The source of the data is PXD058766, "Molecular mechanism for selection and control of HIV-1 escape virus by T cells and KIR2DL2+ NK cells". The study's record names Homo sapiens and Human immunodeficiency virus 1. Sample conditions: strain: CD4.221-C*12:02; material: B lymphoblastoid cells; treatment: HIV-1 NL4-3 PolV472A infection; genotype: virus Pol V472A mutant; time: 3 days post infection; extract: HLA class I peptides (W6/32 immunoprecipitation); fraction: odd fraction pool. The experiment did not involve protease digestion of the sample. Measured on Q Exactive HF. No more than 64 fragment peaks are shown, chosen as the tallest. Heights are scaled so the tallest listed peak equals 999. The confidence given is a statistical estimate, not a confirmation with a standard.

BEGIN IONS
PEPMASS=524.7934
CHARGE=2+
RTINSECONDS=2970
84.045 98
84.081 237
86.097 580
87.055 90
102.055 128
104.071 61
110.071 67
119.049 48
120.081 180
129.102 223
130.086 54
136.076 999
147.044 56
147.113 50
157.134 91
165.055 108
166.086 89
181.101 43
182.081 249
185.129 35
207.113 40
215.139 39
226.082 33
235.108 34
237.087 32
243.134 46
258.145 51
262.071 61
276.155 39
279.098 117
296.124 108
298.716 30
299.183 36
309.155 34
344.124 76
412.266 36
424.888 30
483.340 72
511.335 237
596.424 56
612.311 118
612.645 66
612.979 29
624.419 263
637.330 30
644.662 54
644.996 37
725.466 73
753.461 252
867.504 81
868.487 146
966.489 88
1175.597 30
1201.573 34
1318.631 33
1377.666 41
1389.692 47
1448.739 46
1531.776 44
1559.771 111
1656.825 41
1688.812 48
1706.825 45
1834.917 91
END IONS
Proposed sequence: AARLVLENY (confidence 0.99)
Molecular formula: C47H77N13O14
Bond coverage: 6 of 8
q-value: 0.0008
Residues whose order the peaks leave open: A1-R3
Interpreted peaks: 136.08: Y immonium | 86.10: L/I immonium | 624.42: b(6) | 753.46: b(7) | 182.08: y(1) | 511.34: b(5) | 102.06: E immonium | 279.10: y(2)-NH3 | 296.12: y(2) | 84.05: E-H2O immonium | 87.06: N immonium | 867.50: b(8) | 725.47: a(7) | 483.34: a(5) | 596.42: a(6) | 243.13: internal LE | 215.14: internal LE-CO | 412.27: b(4) | 299.18: b(3)